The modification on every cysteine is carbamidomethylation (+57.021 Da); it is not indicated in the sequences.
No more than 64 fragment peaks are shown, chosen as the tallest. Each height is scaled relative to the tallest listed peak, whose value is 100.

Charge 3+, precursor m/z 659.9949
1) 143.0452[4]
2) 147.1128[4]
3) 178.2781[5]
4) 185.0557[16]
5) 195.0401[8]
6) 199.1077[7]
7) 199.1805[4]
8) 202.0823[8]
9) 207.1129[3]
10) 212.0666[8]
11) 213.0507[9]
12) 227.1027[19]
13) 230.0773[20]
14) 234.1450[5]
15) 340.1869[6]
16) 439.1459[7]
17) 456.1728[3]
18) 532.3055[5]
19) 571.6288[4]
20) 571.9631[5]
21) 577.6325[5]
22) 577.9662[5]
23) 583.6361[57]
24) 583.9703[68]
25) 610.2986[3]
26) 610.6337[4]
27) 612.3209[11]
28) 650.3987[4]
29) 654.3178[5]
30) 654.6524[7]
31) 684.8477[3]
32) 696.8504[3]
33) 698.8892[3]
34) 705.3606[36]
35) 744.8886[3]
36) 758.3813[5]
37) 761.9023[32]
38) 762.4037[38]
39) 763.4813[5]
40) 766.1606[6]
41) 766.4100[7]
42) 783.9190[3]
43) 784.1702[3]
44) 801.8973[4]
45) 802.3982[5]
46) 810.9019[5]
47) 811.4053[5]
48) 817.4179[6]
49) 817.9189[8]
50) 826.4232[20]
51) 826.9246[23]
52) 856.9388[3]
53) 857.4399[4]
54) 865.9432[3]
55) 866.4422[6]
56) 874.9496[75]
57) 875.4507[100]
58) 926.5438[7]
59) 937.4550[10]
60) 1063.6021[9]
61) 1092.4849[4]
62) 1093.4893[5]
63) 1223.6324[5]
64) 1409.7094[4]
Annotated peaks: y1 +K (147.1128), y2 +S (234.1450), y5 +RLF (650.3987), y6 +L (763.4813), y7 +Y (926.5438), y8 +H (1063.6021), y8 2+ (532.3055), y9 +C (1223.6324), y9 2+ (612.3209), y10 +W (1409.7094), y10 2+ (705.3606), y11 2+ +I (761.9023), y12 2+ +E (826.4232), y13 2+ +P (874.9496), y13 3+ (583.6361), b2 +DN (230.0773), b4 +PE (456.1728), y10-NH3 2+ (696.8504), y12-H2O 2+ (817.4179), y13-H2O 2+ (865.9432), y13-NH3 2+ (866.4422), b2-H2O (212.0666), b2-NH3 (213.0507), b4-NH3 (439.1459), a2 (202.0823), parent-NH3 3+ (654.3178), internal PEI (340.1869), y13 3+ isotope (583.9703), parent-NH3 3+ isotope (654.6524), y11 2+ isotope (762.4037), y12-H2O 2+ isotope (817.9189), y12 2+ isotope (826.9246), y13 2+ isotope (875.4507)
Best match: DNPEIWCHYLRLFSK
Estimated confidence: confident
PTMs: only the fixed ones
Calculated mass: 1976.9567 Da
Mass error: +3.1 ppm
Explained intensity: 78%
Backbone bonds with an ion: 11 of 14
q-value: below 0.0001
Precursor neutral mass: 1976.963 Da
Residues whose order the peaks leave open: D1-N2, R11-F13

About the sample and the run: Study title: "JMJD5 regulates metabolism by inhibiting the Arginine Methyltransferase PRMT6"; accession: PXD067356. The study covers Homo sapiens and Mus musculus. Sample conditions: genotype: JMJD5 catalytically dead mutant. For digestion, trypsin was used. Peptides were fragmented with HCD and the spectra were recorded on Orbitrap Fusion Lumos.